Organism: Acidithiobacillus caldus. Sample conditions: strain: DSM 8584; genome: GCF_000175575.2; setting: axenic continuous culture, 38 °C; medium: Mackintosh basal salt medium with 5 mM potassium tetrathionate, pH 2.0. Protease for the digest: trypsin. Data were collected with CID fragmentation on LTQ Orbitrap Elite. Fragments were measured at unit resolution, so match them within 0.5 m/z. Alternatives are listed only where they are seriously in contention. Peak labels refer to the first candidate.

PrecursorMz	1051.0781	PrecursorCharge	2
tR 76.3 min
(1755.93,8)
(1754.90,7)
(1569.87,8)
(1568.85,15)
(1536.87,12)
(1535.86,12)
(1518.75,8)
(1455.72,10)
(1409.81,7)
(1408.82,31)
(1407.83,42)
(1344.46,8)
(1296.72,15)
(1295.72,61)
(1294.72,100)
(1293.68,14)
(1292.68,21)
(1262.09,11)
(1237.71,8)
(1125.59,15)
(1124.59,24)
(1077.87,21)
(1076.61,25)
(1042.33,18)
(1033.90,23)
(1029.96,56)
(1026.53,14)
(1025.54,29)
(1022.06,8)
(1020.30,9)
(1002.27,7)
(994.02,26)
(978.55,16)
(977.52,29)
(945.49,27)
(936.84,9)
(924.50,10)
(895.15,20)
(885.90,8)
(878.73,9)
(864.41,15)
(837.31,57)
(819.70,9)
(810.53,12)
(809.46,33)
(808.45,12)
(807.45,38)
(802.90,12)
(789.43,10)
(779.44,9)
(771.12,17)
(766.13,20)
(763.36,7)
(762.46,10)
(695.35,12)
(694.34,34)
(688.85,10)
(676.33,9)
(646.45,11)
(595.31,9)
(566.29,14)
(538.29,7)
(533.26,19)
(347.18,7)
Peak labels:
| m/z | ion |
|---|---|
| 347.18 | y(3) +SLK |
| 533.26 | y(4) +W |
| 646.45 | y(5) +L |
| 809.46 | y(6) +Y |
| 924.50 | y(7) +D |
| 1025.54 | y(8) +T |
| 1124.59 | y(9) +V |
| 1237.71 | y(10) +L |
| 1294.72 | y(11) +G |
| 1407.83 | y(12) +I |
| 1535.86 | y(13) +Q |
| 837.31 | y(14)²⁺ +H |
| 945.49 | y(16)²⁺ +TD |
| 566.29 | b(5) |
| 694.34 | b(6) +Q |
| 807.45 | b(7) +I |
| 864.41 | b(8) +G |
| 977.52 | b(9) +L |
| 1076.61 | b(10) +V |
| 1292.68 | b(12) +TD |
| 1455.72 | b(13) +Y |
| 1568.85 | b(14) +L |
| 1754.90 | b(15) +W |
| 1518.75 | y(13)-NH3 |
| 676.33 | b(6)-H2O |
| 789.43 | b(7)-H2O |
| 538.29 | a(5) |
| 779.44 | a(7) |
| 1042.33 | precursor-H2O²⁺ |
| 695.35 | b(6) isotope |
| 808.45 | b(7) isotope |
| 810.53 | y(6) isotope |
| 978.55 | b(9) isotope |
| 1026.53 | y(8) isotope |
| 1125.59 | y(9) isotope |
| 1293.68 | b(12) isotope |
| 1295.72 | y(11) isotope |
| 1408.82 | y(12) isotope |
| 1536.87 | y(13) isotope |
| 1569.87 | b(14) isotope |
| 1755.93 | b(15) isotope |
ID: VLTDHQIGLVTDYLWSLK [99%]
Modified residues: none | Elemental formula: C98H153N23O28 | Theoretical neutral mass: 2100.1255 Da | Precursor error: +7.7 ppm | Share of listed intensity explained: 72% | Bonds covered: 13 of 17 | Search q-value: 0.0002 | Organism: Acidithiobacillus caldus | Precursor neutral mass: 2100.142 Da | Order taken from the database: V1-L2, T3-D4, S16-K18